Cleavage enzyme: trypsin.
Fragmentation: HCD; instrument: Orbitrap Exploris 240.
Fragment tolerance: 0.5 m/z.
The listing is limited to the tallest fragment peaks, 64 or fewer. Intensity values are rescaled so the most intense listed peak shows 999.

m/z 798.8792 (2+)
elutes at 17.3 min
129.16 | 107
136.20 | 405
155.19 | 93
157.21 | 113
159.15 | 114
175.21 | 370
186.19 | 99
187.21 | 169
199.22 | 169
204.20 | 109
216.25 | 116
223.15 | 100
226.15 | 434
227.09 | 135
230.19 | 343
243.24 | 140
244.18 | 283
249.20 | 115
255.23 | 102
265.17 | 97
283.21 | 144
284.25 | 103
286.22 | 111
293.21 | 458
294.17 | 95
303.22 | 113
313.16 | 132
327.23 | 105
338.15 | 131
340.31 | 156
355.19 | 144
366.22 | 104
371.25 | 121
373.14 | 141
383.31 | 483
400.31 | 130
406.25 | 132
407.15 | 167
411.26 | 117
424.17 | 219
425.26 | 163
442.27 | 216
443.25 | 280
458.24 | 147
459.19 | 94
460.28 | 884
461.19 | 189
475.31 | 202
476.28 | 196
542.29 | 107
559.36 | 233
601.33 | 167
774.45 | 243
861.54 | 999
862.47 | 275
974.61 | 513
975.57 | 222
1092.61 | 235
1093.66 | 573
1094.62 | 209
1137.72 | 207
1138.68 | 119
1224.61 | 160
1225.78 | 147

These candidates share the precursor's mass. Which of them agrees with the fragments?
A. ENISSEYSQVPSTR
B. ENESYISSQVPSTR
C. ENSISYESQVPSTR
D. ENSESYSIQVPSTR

B fits best. Matched b and y fragment ions: 6 for A, 10 for B, 6 for C and 6 for D.

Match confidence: almost certain, 99%
Explained peaks: 136.20 [imm. Y]; 157.21 [y1-H2O]; 175.21 [y1]; 216.25 [a2]; 226.15 [b2-H2O]; 244.18 [b2]; 355.19 [b3-H2O]; 373.14 [b3]; 442.27 [b4-H2O or y4-H2O]; 443.25 [b4-NH3]; 460.28 [b4 or y4]; 559.36 [y5]; 774.45 [y7]; 861.54 [y8]; 862.47 [y8 M+1]; 974.61 [y9]; 975.57 [y9 M+1]; 1137.72 [y10]; 1138.68 [y10 M+1]; 1224.61 [y11]; 1225.78 [y11 M+1]